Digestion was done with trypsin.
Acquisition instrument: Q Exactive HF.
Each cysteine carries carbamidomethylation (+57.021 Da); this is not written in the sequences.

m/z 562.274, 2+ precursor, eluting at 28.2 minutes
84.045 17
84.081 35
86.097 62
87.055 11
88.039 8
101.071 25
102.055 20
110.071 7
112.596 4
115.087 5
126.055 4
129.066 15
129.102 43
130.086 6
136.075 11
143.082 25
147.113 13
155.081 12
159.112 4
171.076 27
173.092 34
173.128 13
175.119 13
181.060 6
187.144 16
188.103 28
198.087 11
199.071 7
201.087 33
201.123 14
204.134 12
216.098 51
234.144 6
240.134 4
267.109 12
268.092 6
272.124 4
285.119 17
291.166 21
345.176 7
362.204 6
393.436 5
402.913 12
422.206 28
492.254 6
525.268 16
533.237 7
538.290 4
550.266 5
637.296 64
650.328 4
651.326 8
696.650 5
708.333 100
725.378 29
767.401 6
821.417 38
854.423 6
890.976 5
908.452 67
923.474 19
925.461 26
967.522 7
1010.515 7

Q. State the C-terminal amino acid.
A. Lysine, written K.

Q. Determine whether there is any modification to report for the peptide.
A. None to report.

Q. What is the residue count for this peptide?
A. 11 residues long.

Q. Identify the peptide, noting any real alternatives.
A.
* NTSLASQMSGK (prob. 99%)

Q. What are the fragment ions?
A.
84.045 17 immonium Q-NH3
84.081 35 immonium K-NH3
86.097 62 immonium L/I
87.055 11 a1
88.039 8 none
101.071 25 immonium Q
102.055 20 none
110.071 7 none
112.596 4 none
115.087 5 none
126.055 4 none
129.066 15 none
129.102 43 y1-H2O
130.086 6 y1-NH3
136.075 11 none
143.082 25 none
147.113 13 y1
155.081 12 none
159.112 4 none
171.076 27 none
173.092 34 none
173.128 13 SL-CO internal
175.119 13 none
181.060 6 none
187.144 16 none
188.103 28 a2
198.087 11 b2-H2O
199.071 7 b2-NH3
201.087 33 none
201.123 14 SL internal
204.134 12 y2
216.098 51 b2
234.144 6 none
240.134 4 none
267.109 12 none
268.092 6 none
272.124 4 none
285.119 17 b3-H2O
291.166 21 y3
345.176 7 none
362.204 6 none
393.436 5 none
402.913 12 none
422.206 28 y4
492.254 6 none
525.268 16 none
533.237 7 y5-NH3
538.290 4 none
550.266 5 y5
637.296 64 y6
650.328 4 none
651.326 8 none
696.650 5 none
708.333 100 y7
725.378 29 none
767.401 6 none
821.417 38 y8
854.423 6 none
890.976 5 none
908.452 67 y9
923.474 19 none
925.461 26 none
967.522 7 none
1010.515 7 none

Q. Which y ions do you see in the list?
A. y1, y2, y3, y4, y5, y6, y7, y8 and y9.

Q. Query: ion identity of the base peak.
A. m/z 708.333 is y7: the last 7 residues (ASQMSGK), charge 1+.

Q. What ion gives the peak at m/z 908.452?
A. Peak m/z 908.452 -> y9: the last 9 residues (SLASQMSGK), charge 1+.